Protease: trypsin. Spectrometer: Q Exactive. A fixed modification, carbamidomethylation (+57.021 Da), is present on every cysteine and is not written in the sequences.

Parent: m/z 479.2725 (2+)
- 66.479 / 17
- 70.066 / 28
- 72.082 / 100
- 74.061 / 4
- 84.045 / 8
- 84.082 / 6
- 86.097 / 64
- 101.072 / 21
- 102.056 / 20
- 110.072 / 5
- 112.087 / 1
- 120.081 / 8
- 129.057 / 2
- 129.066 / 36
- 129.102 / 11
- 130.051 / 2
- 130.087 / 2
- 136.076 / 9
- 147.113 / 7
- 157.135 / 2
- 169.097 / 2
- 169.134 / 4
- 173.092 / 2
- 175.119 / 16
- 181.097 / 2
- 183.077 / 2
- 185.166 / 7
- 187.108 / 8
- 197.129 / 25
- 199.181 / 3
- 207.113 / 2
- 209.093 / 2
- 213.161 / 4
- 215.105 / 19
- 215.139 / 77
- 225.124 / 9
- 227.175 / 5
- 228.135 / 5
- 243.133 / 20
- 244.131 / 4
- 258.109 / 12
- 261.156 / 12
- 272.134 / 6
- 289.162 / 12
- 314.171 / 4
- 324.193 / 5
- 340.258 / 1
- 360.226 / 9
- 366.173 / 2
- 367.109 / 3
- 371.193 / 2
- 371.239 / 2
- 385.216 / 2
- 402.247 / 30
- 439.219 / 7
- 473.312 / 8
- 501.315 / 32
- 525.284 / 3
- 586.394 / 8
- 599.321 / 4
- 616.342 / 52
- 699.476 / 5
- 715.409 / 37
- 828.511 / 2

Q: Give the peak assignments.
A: 72.082 [imm(V)], 84.045 [imm(E-18)], 86.097 [imm(L/I)], 102.056 [a1], 112.087 [imm(R-17)], 175.119 [y1], 185.166 [internal-IV-28], 187.108 [internal-VD-28], 213.161 [internal-IV], 215.105 [internal-VD], 215.139 [a2], 225.124 [b2-18], 228.135 [internal-LN], 243.133 [b2], 272.134 [y2-17], 289.162 [y2], 314.171 [internal-VDV], 324.193 [b3-18], 385.216 [y3-17], 402.247 [y3], 439.219 [b4-18], 501.315 [y4], 599.321 [y5-17], 616.342 [y5], 715.409 [y6]

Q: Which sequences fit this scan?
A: EIVDVLNR (almost certain, 99%)
Looks chimeric with: GAELLIVNK [z=2] - 129.066 [b2], 147.113 [y1], 258.109 [b3], 261.156 [y2], 360.226 [y3], 371.193 [b4], 473.312 [y4], 586.394 [y5], 699.476 [y6]